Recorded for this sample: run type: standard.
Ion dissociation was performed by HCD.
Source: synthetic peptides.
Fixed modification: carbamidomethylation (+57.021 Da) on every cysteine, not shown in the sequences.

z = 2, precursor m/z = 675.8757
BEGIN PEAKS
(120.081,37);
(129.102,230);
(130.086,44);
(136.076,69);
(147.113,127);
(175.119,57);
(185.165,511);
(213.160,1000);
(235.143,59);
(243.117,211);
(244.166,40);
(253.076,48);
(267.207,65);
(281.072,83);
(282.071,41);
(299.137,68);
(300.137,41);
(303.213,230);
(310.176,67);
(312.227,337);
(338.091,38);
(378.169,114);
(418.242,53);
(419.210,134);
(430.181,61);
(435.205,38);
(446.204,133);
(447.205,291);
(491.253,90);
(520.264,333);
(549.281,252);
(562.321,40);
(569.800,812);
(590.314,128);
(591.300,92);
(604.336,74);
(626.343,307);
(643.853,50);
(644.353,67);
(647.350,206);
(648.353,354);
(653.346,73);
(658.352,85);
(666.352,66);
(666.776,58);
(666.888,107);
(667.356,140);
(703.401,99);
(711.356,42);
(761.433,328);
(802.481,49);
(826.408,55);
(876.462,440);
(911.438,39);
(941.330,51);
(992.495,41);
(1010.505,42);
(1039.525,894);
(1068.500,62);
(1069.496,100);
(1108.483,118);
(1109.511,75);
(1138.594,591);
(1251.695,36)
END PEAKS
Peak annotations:
y1-H2O+	129.102
y1-NH3+	130.086
imm(Y)	136.076
y1+	147.113
a2+	185.165
b2+	213.160
y2+	303.213
b3+	312.227
y3+	418.242
internal LVYD	491.253
y8++	520.264
y4+	549.281
a5+	562.321
y9++	569.800
b5+	590.314
y10++	626.343
y5+	648.353
prec-NH3++	667.356
b6+	703.401
y6+	761.433
y7+	876.462
y8+	1039.525
y9+	1138.594
Call: VLVYDLVMDRK
ID confidence: secure, 99%
Also possible: none in contention
Theoretical neutral mass: 1349.7377 Da
Error: -0.6 ppm
Intensity explained: 70%
Measured neutral mass: 1349.737 Da
Order not shown by the fragments: none